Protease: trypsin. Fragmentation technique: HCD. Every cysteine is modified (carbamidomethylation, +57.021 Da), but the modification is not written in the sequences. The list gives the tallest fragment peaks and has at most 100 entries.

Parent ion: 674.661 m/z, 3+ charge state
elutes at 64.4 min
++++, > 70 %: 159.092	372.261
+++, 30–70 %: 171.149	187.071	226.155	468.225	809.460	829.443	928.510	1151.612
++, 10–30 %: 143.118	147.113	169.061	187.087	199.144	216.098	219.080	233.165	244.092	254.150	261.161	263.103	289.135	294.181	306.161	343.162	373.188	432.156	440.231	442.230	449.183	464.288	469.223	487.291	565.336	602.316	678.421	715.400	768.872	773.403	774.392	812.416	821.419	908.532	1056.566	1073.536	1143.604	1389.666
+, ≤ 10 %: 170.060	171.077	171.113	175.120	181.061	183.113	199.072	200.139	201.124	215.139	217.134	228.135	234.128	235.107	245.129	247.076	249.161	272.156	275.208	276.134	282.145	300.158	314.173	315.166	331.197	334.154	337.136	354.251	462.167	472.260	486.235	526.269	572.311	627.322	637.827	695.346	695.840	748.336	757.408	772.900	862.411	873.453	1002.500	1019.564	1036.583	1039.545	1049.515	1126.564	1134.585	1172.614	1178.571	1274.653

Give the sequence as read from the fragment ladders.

The precursor ion at m/z 674.661 carries charge 3+, so its neutral mass is 2020.961 Da.

Series: y; read from: C-terminus; start: water plus a proton (19.018):
y1 147.113: +128.095 = K
y2 275.208: +128.095 = K
y3 372.261: +97.053 = P
y4 487.291: +115.030 = D
y5 602.316: +115.025 = D
y6 715.400: +113.084 = L/I
y7 829.443: +114.043 = N
y8 928.510: +99.067 = V
y9 1056.566: +128.056 = Q
y10 1143.604: +87.038 = S
y11 1274.653: +131.049 = M
y12 1389.666: +115.013 = D
Going from the last y ion to the whole peptide (MH+): 632.30 = an unassigned stretch

Beginning at a proton (1.007), read the b ions from the N-terminus:
b 187.071: +186.064 = a gap that fits W, or A + D, or E + G (order open)
b 300.158: +113.087 = L/I
b 486.235: +186.077 = W
b 748.336: +262.101 = a gap that fits D + F (order open)

The complement of y 1389.666 lies 147.07 from b 486.235: F

From these steps alone: <gap 186.064>LWFDMSQVNLDDPKK. I and L are not distinguished.

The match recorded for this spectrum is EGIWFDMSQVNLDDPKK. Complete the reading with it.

186.064 Da is EG, whose residues add up to 186.064.
The peptide's calculated mass is 2020.956 Da.

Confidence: 0.99
Assignments: 143.118: internal GI-CO, 147.113: y(1), 159.092: immonium W, 169.061: b(2)-H2O, 171.113: internal GI, 187.071: b(2), 200.139: internal QV-CO, 216.098: internal SQ, 219.080: internal MS, 226.155: internal PK, 228.135: internal QV, 235.107: internal FD-CO, 247.076: internal DM, 263.103: internal FD, 275.208: y(2), 282.145: b(3)-H2O, 300.158: b(3), 306.161: internal WF-CO, 315.166: internal SQV, 334.154: internal WF, 343.162: internal NLD, 354.251: y(3)-H2O, 372.261: y(3), 449.183: internal WFD, 462.167: internal DMSQ, 468.225: b(4)-H2O, 486.235: b(4), 487.291: y(4), 572.311: y(10)++, 602.316: y(5), 637.827: y(11)++, 695.346: y(12)++, 715.400: y(6), 748.336: b(6), 768.872: y(13)++, 812.416: y(7)-NH3, 829.443: y(7), 928.510: y(8), 1039.545: y(9)-NH3, 1056.566: y(9), 1126.564: y(10)-NH3, 1143.604: y(10), 1274.653: y(11), 1389.666: y(12)
Looks chimeric with: VVDQVMLTGLFK (2+), giving 199.144: b(2), 294.181: y(2), 314.173: b(3), 442.230: b(4), 464.288: y(4), 565.336: y(5), 678.421: y(6), 809.460: y(7), 908.532: y(8), 1036.583: y(9), 1151.612: y(10)